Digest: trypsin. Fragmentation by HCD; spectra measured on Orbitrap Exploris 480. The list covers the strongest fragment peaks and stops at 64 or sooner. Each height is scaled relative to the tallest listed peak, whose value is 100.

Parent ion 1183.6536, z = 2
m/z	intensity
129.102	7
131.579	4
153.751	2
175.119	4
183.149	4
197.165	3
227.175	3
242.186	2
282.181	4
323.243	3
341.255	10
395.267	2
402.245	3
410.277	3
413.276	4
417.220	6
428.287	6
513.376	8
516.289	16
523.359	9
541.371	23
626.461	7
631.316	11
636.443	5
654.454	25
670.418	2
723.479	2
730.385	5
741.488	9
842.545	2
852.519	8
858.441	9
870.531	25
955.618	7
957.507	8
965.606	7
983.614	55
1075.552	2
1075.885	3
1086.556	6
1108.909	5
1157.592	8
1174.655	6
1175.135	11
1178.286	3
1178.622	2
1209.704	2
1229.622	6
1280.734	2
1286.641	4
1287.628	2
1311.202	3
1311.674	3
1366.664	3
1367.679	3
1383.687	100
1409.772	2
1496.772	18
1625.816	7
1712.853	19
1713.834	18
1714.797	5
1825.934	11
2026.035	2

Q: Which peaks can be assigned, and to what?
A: 175.119 = y1, 417.220 = y3, 516.289 = y4, 631.316 = y5, 730.385 = y6, 858.441 = y7, 957.507 = y8, 1086.556 = y9, 1157.592 = y10, 1286.641 = y11, 1383.687 = y12, 1496.772 = y13, 1625.816 = y14, 1712.853 = y15, 1825.934 = y16, 2026.035 = y18, 242.186 = b2, 341.255 = b3, 428.287 = b4, 541.371 = b5, 654.454 = b6, 741.488 = b7, 870.531 = b8, 983.614 = b9, 1209.704 = b11, 1366.664 = y12-NH3, 323.243 = b3-H2O, 410.277 = b4-H2O, 523.359 = b5-H2O, 636.443 = b6-H2O, 723.479 = b7-H2O, 852.519 = b8-H2O, 965.606 = b9-H2O, 513.376 = a5, 626.461 = a6, 955.618 = a9, 1174.655 = precursor-H2O++, 1175.135 = precursor-NH3++, 227.175 = int(II), 413.276 = int(LVSI), 1367.679 = y12-NH3 iso1

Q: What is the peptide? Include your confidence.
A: KLVSIISELPEAEVQVDVNQR (confidence 99%)

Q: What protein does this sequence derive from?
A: Beta sliding clamp (Amuc_0816, B2UQB4), residues 73 to 93.